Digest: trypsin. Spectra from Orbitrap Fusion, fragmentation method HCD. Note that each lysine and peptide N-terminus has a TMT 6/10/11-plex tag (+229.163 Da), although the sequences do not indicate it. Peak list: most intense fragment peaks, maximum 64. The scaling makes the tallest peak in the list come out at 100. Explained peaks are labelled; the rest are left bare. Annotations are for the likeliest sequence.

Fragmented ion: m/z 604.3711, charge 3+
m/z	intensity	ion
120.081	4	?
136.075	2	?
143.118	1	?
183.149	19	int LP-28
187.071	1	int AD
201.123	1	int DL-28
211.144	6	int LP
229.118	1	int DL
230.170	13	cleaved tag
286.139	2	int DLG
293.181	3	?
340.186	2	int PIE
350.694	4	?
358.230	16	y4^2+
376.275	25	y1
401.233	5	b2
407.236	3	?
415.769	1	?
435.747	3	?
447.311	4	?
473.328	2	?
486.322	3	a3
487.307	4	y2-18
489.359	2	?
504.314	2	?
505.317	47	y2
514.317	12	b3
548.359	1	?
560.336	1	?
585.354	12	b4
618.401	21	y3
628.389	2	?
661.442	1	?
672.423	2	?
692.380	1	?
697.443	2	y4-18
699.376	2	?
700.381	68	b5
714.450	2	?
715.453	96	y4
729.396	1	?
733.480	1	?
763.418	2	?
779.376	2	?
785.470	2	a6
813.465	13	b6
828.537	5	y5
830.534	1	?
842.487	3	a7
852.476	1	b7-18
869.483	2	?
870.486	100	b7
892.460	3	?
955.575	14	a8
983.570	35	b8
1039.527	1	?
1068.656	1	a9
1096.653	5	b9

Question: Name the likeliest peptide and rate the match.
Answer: GNLADLGLLPIEK
Certainty: firm

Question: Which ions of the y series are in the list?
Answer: y1, y2, y3, y4 and y5.